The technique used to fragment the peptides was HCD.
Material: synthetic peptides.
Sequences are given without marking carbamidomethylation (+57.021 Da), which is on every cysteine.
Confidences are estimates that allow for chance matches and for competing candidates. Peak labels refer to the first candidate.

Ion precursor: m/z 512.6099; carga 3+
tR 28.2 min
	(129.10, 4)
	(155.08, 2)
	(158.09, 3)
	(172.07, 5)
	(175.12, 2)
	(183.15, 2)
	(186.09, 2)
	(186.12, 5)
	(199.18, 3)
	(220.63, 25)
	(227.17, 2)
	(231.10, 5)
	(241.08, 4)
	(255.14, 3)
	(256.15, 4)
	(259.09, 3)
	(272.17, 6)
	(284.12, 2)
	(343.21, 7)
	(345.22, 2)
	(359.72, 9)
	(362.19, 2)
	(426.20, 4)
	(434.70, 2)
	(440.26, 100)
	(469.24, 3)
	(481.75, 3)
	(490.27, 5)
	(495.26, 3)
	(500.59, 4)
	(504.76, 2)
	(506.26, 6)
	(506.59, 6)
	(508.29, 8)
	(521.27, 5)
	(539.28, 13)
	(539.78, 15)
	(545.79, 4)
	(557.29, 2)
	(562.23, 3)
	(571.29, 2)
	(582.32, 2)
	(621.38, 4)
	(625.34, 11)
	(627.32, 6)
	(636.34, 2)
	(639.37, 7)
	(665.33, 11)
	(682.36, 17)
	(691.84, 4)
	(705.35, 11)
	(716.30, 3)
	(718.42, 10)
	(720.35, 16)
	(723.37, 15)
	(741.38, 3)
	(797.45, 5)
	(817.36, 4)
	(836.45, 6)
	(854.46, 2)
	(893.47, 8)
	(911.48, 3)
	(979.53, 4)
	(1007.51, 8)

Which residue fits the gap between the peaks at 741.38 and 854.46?
It works out to 113.08, which fits leucine or isoleucine (L/I) (residue mass 113.08).

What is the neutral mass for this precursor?
The value is 1534.808 Da, the product of (m/z − 1.00728) and 3.

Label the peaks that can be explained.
{"y(1)+ +R": 175.12, "y(2)+ +P": 272.17, "y(3)+ +A": 343.21, "y(4)+ +P": 440.26, "y(4)++": 220.63, "y(5)++ +A": 256.15, "y(6)+ +N": 625.34, "y(7)+ +G": 682.36, "y(10)+ +PSL": 979.53, "y(10)++": 490.27, "y(13)++ +GKL": 639.37, "b(2)+ +EE": 259.09, "b(5)+ +GKL": 557.29, "b(7)+ +PS": 741.38, "b(8)+ +L": 854.46, "b(9)+ +G": 911.48, "y(1)-NH3+": 158.09, "y(2)-NH3+": 255.14, "y(7)-NH3+": 665.33, "y(10)-NH3++": 481.75, "b(2)-H2O+": 241.08, "b(4)-H2O+": 426.20, "b(5)-H2O+": 539.28, "b(6)-H2O+": 636.34, "b(7)-H2O+": 723.37, "b(7)-H2O++": 362.19, "b(8)-H2O+": 836.45, "b(9)-H2O+": 893.47, "b(10)-H2O+": 1007.51, "b(11)-H2O++": 539.78, "a(2)+": 231.10, "int GN": 172.07, "int NA": 186.09, "int GK": 186.12, "int PSLGN": 469.24}

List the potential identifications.
EEGKLPSLGNAPAPR
Estimated probability: 99%

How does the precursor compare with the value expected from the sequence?
The calculated value is m/z 512.6107, and the resulting error is -1.6 ppm.

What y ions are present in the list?
y1, y2, y3, y4, y5, y6, y7, y10 and y13.

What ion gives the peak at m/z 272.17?
m/z 272.17 represents y(2)+, namely the last 2 residues (PR), charge 1+.

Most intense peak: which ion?
The ion at m/z 440.26 is y(4)+, corresponding to the last 4 residues (PAPR), charge 1+.